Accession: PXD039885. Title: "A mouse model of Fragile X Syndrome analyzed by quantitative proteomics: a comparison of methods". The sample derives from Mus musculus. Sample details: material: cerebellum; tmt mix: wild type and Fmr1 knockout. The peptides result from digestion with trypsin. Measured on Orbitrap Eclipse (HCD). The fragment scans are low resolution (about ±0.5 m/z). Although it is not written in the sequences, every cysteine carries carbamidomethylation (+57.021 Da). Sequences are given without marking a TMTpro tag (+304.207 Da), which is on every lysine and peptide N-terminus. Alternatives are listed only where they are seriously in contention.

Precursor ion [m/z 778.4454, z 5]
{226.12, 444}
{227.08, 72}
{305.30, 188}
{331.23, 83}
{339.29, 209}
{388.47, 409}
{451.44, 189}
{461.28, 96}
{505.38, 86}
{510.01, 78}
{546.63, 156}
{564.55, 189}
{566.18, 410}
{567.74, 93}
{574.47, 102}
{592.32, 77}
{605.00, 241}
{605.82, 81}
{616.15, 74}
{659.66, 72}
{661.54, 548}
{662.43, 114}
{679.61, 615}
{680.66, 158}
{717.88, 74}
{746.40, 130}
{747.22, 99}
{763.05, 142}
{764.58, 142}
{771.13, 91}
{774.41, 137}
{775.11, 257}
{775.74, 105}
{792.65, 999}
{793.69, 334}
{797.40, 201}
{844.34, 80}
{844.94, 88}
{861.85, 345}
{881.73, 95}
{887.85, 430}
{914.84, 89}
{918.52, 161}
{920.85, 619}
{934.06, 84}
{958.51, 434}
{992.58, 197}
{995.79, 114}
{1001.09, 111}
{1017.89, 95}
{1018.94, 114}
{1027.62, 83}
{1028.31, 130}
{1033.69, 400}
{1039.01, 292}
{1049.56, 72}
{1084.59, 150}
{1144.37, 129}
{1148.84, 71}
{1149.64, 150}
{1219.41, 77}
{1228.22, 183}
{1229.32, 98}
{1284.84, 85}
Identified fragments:
- y1 +K, 451.44
- y2 +L, 564.55
- y3 +D, 679.61
- y5^2+ +KP, 605.00
- y9^2+, 797.40
- y10^2+ +E, 861.85
- y11^2+ +I, 918.52
- y15^3+, 763.05
- y17^3+ +MI, 844.34
- b2 +EA, 505.38
- b3 +S, 592.32
- b5 +SL, 792.65
- b8^2+ +PQL, 566.18
- b16^2+, 1027.62
- b18^2+ +IE, 1148.84
- y2-H2O, 546.63
- b3-H2O, 574.47
- a5, 764.58
- precursor-H2O^5+, 775.11
- y3 13C, 680.66
- b5 13C, 793.69
Hits:
#1 EASSLPQLVEMIADHQIETGLLKPDLK [very high]
Modified residues: only the fixed ones
Formula: C155[13C]21H294N36[15N]6O52S
Monoisotopic mass: 3887.1900 Da
Precursor mass error: +0.2 ppm
Bond coverage: 13 of 26
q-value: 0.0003
Protein: Electrogenic sodium bicarbonate cotransporter 1 (Slc4a4, O88343)
Taxon: Mus musculus
Observed mass: 3887.191 Da
Residues whose order the peaks leave open: E1-A2, S4-L5, P6-L8, V9-E10, M11-I12, A13-Q16, T19-L22, K23-P24